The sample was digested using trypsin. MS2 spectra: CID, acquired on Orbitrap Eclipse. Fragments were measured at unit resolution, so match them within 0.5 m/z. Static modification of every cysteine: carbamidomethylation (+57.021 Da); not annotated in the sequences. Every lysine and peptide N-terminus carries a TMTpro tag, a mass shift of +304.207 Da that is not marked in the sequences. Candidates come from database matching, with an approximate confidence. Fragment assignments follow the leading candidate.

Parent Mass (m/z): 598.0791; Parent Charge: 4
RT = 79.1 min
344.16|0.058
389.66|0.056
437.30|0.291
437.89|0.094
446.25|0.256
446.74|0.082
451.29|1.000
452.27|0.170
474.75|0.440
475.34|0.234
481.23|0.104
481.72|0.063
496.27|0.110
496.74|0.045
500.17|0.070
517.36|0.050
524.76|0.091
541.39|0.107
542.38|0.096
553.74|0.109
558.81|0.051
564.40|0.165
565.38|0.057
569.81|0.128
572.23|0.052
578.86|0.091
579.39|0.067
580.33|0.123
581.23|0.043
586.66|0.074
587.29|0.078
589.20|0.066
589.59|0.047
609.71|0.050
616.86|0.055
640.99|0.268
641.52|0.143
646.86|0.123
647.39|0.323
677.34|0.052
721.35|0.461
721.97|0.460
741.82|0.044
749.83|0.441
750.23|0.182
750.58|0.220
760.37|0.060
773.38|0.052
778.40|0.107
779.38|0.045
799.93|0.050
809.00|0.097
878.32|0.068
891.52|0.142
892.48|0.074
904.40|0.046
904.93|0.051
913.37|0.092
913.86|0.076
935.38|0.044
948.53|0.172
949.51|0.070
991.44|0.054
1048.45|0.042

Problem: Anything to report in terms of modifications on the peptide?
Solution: No modification to report.

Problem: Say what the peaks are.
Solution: [(451.29, "y1"), (564.40, "y2"), (721.35, "y10++"), (749.83, "y11++"), (517.36, "b2"), (677.34, "b3"), (778.40, "b4"), (891.52, "b5"), (948.53, "b6"), (474.75, "b6++"), (558.81, "b8++"), (913.37, "b14++"), (904.40, "b14-H2O++"), (452.27, "y1 iso1"), (565.38, "y2 iso1"), (779.38, "b4 iso1"), (892.48, "b5 iso1"), (949.51, "b6 iso1")]

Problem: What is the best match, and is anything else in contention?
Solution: IVCTLGPATDSYDQIK (confidence 0.99)

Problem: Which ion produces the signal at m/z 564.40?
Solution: You are looking at y2 at m/z 564.40, which corresponds to the last 2 residues (IK), charge 1+.

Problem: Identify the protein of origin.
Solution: Pyruvate kinase (KY5_1972c, A0A291Q5B4), residues 6 to 21.

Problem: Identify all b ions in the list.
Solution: b2, b3, b4, b5, b6, b8 and b14.